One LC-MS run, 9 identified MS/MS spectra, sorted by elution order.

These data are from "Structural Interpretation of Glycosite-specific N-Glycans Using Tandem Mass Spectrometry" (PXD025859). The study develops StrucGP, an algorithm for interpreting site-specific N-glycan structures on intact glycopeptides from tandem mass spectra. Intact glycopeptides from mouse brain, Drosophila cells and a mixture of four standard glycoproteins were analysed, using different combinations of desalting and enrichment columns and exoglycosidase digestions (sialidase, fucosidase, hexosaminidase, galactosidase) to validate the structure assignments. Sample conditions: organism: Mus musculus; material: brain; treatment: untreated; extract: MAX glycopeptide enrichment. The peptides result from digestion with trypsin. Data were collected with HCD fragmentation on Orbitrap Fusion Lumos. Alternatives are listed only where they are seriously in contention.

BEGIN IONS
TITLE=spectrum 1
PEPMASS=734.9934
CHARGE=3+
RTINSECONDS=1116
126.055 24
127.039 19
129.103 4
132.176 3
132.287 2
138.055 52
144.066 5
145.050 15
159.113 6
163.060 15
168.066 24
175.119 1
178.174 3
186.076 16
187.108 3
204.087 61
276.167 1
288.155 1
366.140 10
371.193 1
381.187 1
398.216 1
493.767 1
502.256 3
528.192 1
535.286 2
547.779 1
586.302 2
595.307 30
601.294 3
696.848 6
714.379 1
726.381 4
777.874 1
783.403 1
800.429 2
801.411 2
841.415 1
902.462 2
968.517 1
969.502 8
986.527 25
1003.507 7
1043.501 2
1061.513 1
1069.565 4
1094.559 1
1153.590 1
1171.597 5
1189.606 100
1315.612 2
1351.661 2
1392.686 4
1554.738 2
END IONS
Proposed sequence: SVTTSLHNK plus an N-glycan near 1216 Da; its composition is open, probability 90%
Observed mass: 2201.958 Da
Marked peaks:
y1-18 129.103
HexNAc fragment oxonium 138.055
HexNAc fragment oxonium 144.066
a2 159.113
HexNAc-2H2O oxonium 168.066
HexNAc-H2O oxonium 186.076
b2 187.108
HexNAc oxonium 204.087
b3 288.155
HexHexNAc oxonium 366.140
b4-18 371.193
y3-17 381.187
y3 398.216
Y0(2+) 493.767
Hex2HexNAc oxonium 528.192
Y1(2+) 595.307
Y2(2+) 696.848
b7 726.381
Y3(2+) 777.874
y7-17 783.403
y7 800.429
Y0 986.527
Y1 1189.606
Y2 1392.686
Y3 1554.738

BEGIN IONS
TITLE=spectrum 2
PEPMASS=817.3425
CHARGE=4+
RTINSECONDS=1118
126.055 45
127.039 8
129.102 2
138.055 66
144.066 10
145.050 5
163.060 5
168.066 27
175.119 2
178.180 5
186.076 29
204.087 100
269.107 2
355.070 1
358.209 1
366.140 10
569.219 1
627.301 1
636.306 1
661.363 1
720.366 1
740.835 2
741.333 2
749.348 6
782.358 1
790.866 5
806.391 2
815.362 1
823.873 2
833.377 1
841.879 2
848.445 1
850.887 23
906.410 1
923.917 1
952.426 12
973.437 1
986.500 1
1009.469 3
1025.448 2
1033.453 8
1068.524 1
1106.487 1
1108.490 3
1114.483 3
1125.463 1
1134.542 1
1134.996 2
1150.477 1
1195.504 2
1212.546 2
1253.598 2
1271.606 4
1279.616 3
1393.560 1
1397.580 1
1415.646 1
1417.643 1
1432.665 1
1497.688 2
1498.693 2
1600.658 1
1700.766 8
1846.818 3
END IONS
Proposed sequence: HMN[+1768.6395]ETSHTQGSLR, probability 90%
Share of listed intensity explained: 72% | Bonds covered: 4 of 12 | Observed mass: 3265.341 Da
Marked peaks:
HexNAc fragment oxonium 138.055
HexNAc fragment oxonium 144.066
HexNAc-2H2O oxonium 168.066
y1 175.119
HexNAc-H2O oxonium 186.076
HexNAc oxonium 204.087
b2 269.107
y3-17 358.209
HexHexNAc oxonium 366.140
y6 661.363
Y0(2+) 749.348
Y1(2+) 850.887
Y1+Fuc(2+) 923.917
Y2(2+) 952.426
y9 986.500
Y2+Fuc(2+) 1025.448
Y3(2+) 1033.453
Y4(2+) 1114.483
Y5(2+) 1195.504
y11-17 1212.546
Y0 1497.688
Y0 isotope 1498.693
Y1 1700.766
Y1+Fuc 1846.818

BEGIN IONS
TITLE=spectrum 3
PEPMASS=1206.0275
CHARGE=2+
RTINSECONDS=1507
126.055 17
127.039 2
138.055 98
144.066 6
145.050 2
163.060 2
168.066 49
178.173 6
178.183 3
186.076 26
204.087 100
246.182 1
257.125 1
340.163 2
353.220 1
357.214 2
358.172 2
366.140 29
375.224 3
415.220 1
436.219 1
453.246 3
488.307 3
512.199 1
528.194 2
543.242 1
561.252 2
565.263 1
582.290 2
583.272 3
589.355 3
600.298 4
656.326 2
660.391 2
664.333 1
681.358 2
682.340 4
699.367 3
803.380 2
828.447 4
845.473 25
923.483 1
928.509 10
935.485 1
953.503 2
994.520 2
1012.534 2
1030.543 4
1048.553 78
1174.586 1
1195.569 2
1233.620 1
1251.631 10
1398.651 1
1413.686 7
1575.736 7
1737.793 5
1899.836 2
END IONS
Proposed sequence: AN[+1565.5601]ATIEVK, probability 90%
Share of listed intensity explained: 86% | Bonds covered: 6 of 7 | Observed mass: 2410.040 Da
Marked peaks:
HexNAc fragment oxonium 138.055
HexNAc fragment oxonium 144.066
HexNAc-2H2O oxonium 168.066
HexNAc-H2O oxonium 186.076
HexNAc oxonium 204.087
y2 246.182
b3 257.125
b4-18 340.163
y3-18 357.214
b4 358.172
HexHexNAc oxonium 366.140
y3 375.224
ATIE internal 415.220
b5-18 453.246
y4 488.307
HexHexNAcFuc oxonium 512.199
Hex2HexNAc oxonium 528.194
b6-18 582.290
b6-17 583.272
y5 589.355
b6 600.298
y6 660.391
b7-18 681.358
b7-17 682.340
b7 699.367
Y0 845.473
Y1 1048.553
Y2 1251.631
Y3 1413.686
Y4 1575.736
Y5 1737.793

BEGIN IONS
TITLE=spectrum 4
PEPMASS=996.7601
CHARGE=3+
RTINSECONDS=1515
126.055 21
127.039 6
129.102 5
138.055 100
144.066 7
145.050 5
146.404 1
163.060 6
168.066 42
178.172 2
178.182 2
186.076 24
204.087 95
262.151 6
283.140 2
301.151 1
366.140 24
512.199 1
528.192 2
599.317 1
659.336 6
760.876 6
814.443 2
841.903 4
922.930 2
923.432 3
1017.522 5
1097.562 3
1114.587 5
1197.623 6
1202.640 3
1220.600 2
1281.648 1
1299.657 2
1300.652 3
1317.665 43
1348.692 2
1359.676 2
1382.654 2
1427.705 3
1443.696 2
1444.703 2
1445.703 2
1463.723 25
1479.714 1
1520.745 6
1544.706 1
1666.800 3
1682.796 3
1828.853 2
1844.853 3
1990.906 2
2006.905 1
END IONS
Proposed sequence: DGKPLLNDSR, glycosylated (about 1874 Da of glycan, composition uncertain), probability 90%
Observed mass: 2987.258 Da
Marked peaks:
HexNAc fragment oxonium 138.055
HexNAc fragment oxonium 144.066
HexNAc-2H2O oxonium 168.066
HexNAc-H2O oxonium 186.076
HexNAc oxonium 204.087
y2 262.151
b3-18 283.140
b3 301.151
HexHexNAc oxonium 366.140
HexHexNAcFuc oxonium 512.199
Hex2HexNAc oxonium 528.192
Y1(2+) 659.336
Y2(2+) 760.876
y7 814.443
Y3(2+) 841.903
Y4(2+) 922.930
b9-17 923.432
Y0 1114.587
Y1 1317.665
Y1+Fuc 1463.723
Y2 1520.745
Y2+Fuc 1666.800
Y3 1682.796
Y4 1844.853
Y5 2006.905

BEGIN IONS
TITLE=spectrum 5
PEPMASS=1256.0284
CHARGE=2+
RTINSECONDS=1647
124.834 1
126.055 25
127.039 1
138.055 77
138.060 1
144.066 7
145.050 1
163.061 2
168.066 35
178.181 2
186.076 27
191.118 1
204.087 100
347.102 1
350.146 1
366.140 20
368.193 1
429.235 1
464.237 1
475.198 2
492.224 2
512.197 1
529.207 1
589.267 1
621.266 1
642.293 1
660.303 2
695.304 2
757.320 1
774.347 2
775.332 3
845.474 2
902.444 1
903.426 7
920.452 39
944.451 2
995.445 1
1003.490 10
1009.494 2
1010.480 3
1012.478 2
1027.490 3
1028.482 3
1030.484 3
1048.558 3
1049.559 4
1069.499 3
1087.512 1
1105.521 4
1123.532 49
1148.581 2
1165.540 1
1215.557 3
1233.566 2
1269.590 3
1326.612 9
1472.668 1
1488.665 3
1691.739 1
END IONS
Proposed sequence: LSVEC[+57.0215]ANK, glycosylated (about 1591 Da of glycan, composition uncertain), probability 90%
Observed mass: 2510.042 Da
Marked peaks:
HexNAc fragment oxonium 138.055
HexNAc fragment oxonium 144.066
HexNAc-2H2O oxonium 168.066
HexNAc-H2O oxonium 186.076
HexNAc oxonium 204.087
HexHexNAc oxonium 366.140
b4 429.235
y4-17 475.198
y4 492.224
HexHexNAcFuc oxonium 512.197
b5 589.267
y5 621.266
b6-18 642.293
b6 660.303
b7-17 757.320
b7 774.347
Y0 920.452
Y1 1123.532
Y1+Fuc 1269.590
Y2 1326.612
Y2+Fuc 1472.668
Y3 1488.665

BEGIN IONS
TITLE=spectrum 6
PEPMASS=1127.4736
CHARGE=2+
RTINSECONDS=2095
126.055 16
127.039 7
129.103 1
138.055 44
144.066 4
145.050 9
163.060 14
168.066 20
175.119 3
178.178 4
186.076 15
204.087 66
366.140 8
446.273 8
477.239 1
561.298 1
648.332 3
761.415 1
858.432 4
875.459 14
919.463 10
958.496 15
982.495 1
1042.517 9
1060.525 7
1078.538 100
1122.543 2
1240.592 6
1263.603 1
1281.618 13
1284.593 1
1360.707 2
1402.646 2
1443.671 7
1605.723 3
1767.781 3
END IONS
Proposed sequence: N[+1378.4757]LSDSLAR, probability 90%
Share of listed intensity explained: 74% | Bonds covered: 5 of 7 | Observed mass: 2252.933 Da
Marked peaks:
HexNAc fragment oxonium 138.055
HexNAc fragment oxonium 144.066
HexNAc-2H2O oxonium 168.066
y1 175.119
HexNAc-H2O oxonium 186.076
HexNAc oxonium 204.087
HexHexNAc oxonium 366.140
y4 446.273
y5 561.298
y6 648.332
y7 761.415
Y0 875.459
Y1 1078.538
Y2 1281.618
Y3 1443.671
Y4 1605.723
Y5 1767.781

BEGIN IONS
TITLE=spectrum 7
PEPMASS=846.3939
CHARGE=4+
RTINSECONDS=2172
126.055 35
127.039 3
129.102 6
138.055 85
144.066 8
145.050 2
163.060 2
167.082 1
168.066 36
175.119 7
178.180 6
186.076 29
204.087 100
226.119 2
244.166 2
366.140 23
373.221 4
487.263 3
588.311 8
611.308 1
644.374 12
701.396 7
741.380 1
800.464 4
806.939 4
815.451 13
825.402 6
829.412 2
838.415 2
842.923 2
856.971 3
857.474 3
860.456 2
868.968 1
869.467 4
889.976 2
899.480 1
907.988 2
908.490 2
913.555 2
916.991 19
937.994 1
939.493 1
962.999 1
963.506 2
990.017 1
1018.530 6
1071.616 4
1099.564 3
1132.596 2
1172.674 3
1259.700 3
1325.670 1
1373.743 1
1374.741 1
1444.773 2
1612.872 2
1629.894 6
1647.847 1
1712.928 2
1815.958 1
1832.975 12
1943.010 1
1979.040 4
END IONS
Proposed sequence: GKANSTGTLVITNPTR carrying about 1753 Da of N-glycan of unsettled composition, probability 90%
Observed mass: 3381.546 Da
Marked peaks:
HexNAc fragment oxonium 138.055
HexNAc fragment oxonium 144.066
HexNAc-2H2O oxonium 168.066
y1 175.119
HexNAc-H2O oxonium 186.076
HexNAc oxonium 204.087
HexHexNAc oxonium 366.140
y3 373.221
y4 487.263
y5 588.311
y6 701.396
y7 800.464
Y0(2+) 815.451
y8 913.555
Y1(2+) 916.991
Y1+Fuc(2+) 990.017
Y2(2+) 1018.530
y10 1071.616
Y3(2+) 1099.564
y11 1172.674
y12 1259.700
y13 1373.743
y13 isotope 1374.741
y14 1444.773
Y0 1629.894
Y1 1832.975
Y1+Fuc 1979.040

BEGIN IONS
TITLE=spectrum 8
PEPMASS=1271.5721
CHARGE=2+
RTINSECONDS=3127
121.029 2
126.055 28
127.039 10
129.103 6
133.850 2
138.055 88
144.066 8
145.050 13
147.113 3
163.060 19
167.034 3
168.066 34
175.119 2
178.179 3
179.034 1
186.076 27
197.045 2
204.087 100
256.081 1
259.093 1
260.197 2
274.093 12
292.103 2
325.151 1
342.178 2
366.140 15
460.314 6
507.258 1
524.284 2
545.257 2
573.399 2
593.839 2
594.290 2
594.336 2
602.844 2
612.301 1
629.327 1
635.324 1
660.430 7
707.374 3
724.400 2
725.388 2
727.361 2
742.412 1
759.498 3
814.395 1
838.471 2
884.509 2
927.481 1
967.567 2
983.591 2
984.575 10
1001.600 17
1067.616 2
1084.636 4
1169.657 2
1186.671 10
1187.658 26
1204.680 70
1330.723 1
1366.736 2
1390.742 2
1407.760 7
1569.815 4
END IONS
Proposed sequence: QNVSLSILK, glycosylated (about 1541 Da of glycan, composition uncertain), probability 90%
Observed mass: 2541.130 Da
Marked peaks:
y1-18 129.103
HexNAc fragment oxonium 138.055
HexNAc fragment oxonium 144.066
y1 147.113
HexNAc-2H2O oxonium 168.066
HexNAc-H2O oxonium 186.076
HexNAc oxonium 204.087
y2 260.197
b3-17 325.151
b3 342.178
HexHexNAc oxonium 366.140
y4 460.314
b5-18 524.284
y5 573.399
Y1(2+) 602.844
b6-17 612.301
b6 629.327
y6 660.430
b7-18 724.400
b7-17 725.388
b7 742.412
y7 759.498
b8-17 838.471
Y0 1001.600
Y1 1204.680
Y2 1407.760
Y3 1569.815

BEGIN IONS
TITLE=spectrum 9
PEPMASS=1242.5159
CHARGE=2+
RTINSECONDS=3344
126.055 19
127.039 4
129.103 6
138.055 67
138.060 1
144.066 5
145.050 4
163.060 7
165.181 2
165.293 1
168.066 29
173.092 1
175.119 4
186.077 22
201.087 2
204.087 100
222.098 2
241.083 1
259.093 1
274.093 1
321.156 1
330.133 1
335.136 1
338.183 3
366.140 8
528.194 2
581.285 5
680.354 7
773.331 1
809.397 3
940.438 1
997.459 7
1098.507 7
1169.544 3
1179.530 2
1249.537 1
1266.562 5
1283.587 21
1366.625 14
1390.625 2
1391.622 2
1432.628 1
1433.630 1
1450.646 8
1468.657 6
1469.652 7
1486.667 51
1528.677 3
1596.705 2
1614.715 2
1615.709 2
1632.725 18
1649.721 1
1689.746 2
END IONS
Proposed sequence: N[+1200.4280]ATGMEVGWYR, probability 90%
Share of listed intensity explained: 76% | Bonds covered: 9 of 10 | Observed mass: 2483.017 Da
Marked peaks:
HexNAc fragment oxonium 138.055
HexNAc fragment oxonium 144.066
HexNAc-2H2O oxonium 168.066
AT internal 173.092
y1 175.119
HexNAc-H2O oxonium 186.077
HexNAc oxonium 204.087
y2-17 321.156
y2 338.183
HexHexNAc oxonium 366.140
Hex2HexNAc oxonium 528.194
y4 581.285
y5 680.354
y6 809.397
y7 940.438
y8 997.459
y9 1098.507
y10 1169.544
Y0 1283.587
Y1 1486.667
Y1+Fuc 1632.725
Y2 1689.746